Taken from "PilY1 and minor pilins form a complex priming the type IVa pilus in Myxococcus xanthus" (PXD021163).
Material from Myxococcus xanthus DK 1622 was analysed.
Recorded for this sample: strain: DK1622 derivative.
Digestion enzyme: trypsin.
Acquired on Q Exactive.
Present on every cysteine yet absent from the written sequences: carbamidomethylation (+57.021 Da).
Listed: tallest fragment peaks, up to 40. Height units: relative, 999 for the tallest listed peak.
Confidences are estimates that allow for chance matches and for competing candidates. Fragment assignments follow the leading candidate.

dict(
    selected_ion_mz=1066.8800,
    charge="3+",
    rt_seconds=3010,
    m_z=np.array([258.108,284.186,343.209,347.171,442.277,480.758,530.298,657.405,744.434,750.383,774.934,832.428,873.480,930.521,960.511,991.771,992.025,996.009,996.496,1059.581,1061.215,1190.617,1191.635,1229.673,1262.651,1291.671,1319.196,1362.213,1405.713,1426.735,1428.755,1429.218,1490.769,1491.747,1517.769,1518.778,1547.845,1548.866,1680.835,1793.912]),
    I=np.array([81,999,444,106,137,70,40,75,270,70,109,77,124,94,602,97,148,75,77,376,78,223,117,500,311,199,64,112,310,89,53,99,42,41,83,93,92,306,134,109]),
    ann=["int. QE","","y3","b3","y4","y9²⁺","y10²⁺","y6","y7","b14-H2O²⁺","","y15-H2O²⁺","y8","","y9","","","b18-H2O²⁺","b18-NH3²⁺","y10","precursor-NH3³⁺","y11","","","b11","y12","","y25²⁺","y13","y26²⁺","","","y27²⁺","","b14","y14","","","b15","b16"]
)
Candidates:
1) AFQESTFVRPVPASYINTMVSESSKVPAR	0.99
Modifications: none
Calculated mass: 3197.6179 Da
Precursor mass error: +0.1 ppm
Intensity explained: 62%
From protein: Hydrolase, alpha/beta fold family (MXAN_0201, Q1DFU0)
Location: 201-229
Taxon: Myxococcus xanthus
Order not fixed by the main ion series: A1-F2, S5-V11, P12-S14, S24-K25, P27-R29